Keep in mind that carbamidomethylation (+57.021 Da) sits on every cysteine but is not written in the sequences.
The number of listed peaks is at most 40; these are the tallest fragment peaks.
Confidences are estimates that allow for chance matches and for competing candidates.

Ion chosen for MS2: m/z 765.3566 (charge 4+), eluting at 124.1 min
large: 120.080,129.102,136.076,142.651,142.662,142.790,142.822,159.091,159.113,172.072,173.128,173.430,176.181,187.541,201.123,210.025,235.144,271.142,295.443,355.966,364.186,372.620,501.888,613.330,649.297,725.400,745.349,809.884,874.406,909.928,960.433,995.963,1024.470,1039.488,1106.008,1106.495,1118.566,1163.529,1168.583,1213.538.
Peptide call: SIYVGNVDYGATAEELEAHFHGCGSVNR(+6.02)
ID confidence: high, 90%
Lower-ranked matches: none
Monoisotopic mass: 3057.3982 Da
Error: -0.3 ppm
Matched intensity: 53%
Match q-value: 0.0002
Observed mass: 3057.397 Da
Stretches of unproven order: S1-I2, V4-V7, L16-H19, F20-R28
Peak identities: {"Imm-F": 120.080, "Imm-Y": 136.076, "int(GN)": 172.072, "a2": 173.128, "b2": 201.123, "int(VGN)": 271.142, "b3": 364.186, "y13++": 745.349, "y14++": 809.884, "y15++": 874.406, "y16++": 909.928, "y17++": 960.433, "y18++": 995.963, "y19++": 1024.470, "y9": 1039.488, "y20++": 1106.008, "y21++": 1163.529}

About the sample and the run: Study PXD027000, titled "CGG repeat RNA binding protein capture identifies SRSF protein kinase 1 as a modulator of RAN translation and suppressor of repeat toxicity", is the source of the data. Organism: Homo sapiens. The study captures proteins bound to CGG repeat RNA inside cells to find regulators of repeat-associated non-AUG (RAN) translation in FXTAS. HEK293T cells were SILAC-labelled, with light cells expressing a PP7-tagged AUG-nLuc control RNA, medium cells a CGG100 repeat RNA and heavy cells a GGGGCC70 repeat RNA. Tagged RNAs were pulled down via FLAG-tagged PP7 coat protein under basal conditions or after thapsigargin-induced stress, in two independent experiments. Experimental condition: strain: HEK293T; material: cells; extract: FLAG pull-down of PP7-tagged RNA. Protein digestion was performed with trypsin. Fragmentation: HCD; instrument: Orbitrap Fusion.